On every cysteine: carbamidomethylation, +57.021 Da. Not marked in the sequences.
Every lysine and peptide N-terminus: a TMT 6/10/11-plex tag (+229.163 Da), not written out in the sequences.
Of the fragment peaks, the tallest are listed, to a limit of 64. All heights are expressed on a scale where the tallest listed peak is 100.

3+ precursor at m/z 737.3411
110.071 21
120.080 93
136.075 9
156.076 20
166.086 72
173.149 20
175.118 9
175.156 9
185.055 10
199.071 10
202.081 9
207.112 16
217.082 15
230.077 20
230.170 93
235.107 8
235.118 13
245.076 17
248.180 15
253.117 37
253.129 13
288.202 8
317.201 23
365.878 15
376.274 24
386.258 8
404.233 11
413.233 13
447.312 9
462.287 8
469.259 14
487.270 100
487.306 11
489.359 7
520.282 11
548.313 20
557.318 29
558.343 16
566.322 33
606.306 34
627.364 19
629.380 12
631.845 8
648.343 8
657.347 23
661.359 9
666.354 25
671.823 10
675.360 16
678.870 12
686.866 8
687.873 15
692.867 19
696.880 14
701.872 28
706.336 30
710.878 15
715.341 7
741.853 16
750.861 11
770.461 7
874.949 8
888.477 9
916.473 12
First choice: SST[Phospho]PKGDMSAVNDESF
Certainty: probable, 95%
Runners-up: none found
PTMs: phosphorylation on T3; Calculated monoisotopic mass: 2209.0016 Da; Mass error: -0.0 ppm; Intensity explained: 58%; Measured neutral mass: 2209.001 Da; Residues the ladder does not order: T3-K5, G6-D7, V11-E14
Annotated peaks:
487.270  b3-H3PO4
120.080  imm F
230.170  tag ion
166.086  y1
253.117  y2
606.306  b7++
706.336  b9-H2O++
557.318  b7-H3PO4++
701.872  b10-H3PO4++
666.354  b9-H3PO4++
317.201  b1
230.077  internal ND
627.364  internal PKGD
245.076  internal DE
741.853  b10-H2O++
217.082  internal ES
404.233  b2
520.282  b5++
750.861  b10++
199.071  internal ES-H2O
671.823  b8++
202.081  internal ND-CO
235.107  y2-H2O
715.341  b9++

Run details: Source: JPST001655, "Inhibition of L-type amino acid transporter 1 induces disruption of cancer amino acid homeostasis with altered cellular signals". The sample was sourced from Homo sapiens. Experimental condition: material: biliary tract cancer cells; strain: KKU-100; time: 15 min; extract: Fe(III)-IMAC phosphopeptide enrichment. Protein cleavage by trypsin. What were the spectra measured on? Q Exactive.